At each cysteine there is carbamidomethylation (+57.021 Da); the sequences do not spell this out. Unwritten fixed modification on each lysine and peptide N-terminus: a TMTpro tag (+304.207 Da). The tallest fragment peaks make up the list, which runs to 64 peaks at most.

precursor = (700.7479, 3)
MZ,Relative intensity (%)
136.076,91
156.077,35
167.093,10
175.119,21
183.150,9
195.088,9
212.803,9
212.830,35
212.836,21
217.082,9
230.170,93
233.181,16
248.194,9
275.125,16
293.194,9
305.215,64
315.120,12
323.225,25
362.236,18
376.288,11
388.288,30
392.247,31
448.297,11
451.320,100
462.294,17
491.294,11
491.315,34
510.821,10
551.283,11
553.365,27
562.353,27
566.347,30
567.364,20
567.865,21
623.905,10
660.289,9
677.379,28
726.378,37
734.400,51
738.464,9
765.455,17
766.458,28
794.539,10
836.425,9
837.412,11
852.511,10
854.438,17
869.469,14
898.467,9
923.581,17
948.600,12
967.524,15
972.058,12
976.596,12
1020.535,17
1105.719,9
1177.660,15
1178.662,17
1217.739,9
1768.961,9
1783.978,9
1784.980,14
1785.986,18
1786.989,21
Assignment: GKEPLLQCDK, 99%
Modifications: only the fixed ones
Elemental formula: C74[13C]21H161N17[15N]6O26S
Share of listed intensity explained: 32%
Order not fixed by the main ion series: none
Peak assignments:
| m/z | ion |
|---|---|
| 305.215 | intact tag |
| 362.236 | b(1) |
| 451.320 | y(1) |
| 462.294 | b(3)++ |
| 510.821 | b(4)++ |
| 566.347 | y(2) |
| 567.364 | b(5)++ |
| 567.865 | b(5)++ iso1 |
| 623.905 | b(6)++ |
| 726.378 | y(3) |
| 794.539 | b(2) |
| 836.425 | y(4)-H2O |
| 837.412 | y(4)-NH3 |
| 854.438 | y(4) |
| 923.581 | b(3) |
| 967.524 | y(5) |
| 1177.660 | y(7) |
| 1178.662 | y(7) iso1 |

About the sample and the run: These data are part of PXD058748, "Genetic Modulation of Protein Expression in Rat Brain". The specimen is from Rattus norvegicus. Sample details: material: whole brain. The protein sample was treated with trypsin for digestion. The fragmentation method was HCD, and the measurements were made on Orbitrap Fusion.